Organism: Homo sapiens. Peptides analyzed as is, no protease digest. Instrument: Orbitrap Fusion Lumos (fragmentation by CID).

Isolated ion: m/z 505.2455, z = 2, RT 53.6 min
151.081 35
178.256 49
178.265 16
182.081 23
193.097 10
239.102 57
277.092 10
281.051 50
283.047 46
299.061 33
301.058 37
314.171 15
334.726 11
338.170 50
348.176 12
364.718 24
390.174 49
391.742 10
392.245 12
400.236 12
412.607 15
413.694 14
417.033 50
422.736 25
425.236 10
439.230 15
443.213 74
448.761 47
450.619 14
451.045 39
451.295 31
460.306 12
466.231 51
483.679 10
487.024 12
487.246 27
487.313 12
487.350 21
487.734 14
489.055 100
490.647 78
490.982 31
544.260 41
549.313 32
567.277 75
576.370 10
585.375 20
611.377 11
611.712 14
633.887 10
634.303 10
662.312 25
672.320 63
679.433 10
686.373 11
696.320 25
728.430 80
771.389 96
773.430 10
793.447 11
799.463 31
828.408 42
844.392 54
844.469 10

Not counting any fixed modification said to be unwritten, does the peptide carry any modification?
Nope.

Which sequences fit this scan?
DVVETQVGY [99%]

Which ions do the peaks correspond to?
182.08: y1
239.10: y2
314.17: b3
338.17: y3
443.21: b4
466.23: y4
544.26: b5
567.28: y5
672.32: b6
696.32: y6
771.39: b7
828.41: b8